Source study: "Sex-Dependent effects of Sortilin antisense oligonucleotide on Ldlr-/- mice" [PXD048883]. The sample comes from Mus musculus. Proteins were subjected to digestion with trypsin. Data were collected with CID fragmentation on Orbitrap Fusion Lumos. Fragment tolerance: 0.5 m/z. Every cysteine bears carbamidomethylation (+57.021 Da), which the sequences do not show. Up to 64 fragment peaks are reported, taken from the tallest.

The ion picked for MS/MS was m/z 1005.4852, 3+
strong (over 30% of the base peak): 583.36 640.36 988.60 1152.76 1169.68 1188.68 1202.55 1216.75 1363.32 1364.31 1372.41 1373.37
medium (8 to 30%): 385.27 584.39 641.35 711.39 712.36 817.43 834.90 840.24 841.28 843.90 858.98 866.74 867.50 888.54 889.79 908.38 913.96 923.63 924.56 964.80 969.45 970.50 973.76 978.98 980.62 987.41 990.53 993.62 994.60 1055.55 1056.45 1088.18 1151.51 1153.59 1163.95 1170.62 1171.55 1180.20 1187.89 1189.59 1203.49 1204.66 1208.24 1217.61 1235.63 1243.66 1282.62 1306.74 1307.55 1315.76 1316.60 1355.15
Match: EDANVFASAM[+15.9949]MHALEVLNSQEAGPTLPR 0.45; else EDANVFASAMM[+15.9949]HALEVLNSQEAGPTLPR 0.45
Same sequence; the site is what is uncertain.
Fragment assignments for the first candidate: 385.27 -> y3; 583.36 -> y5; 640.36 -> y6; 711.39 -> y7; 1169.68 -> y11; 1282.62 -> y12; 1243.66 -> y23++; 866.74 -> b16++; 923.63 -> b17++; 980.62 -> b18++; 1088.18 -> b20++; 1152.76 -> b21++; 1187.89 -> b22++; 1216.75 -> b23++; 1315.76 -> b25++; 1372.41 -> b26++; 1151.51 -> y11-H2O; 1306.74 -> b25-H2O++; 1363.32 -> b26-H2O++; 817.43 -> b15++ or b8-NH3; 1055.55 -> y10 or y19++; 584.39 -> y5 isotope; 641.35 -> y6 isotope; 712.36 -> y7 isotope; 1170.62 -> y11 isotope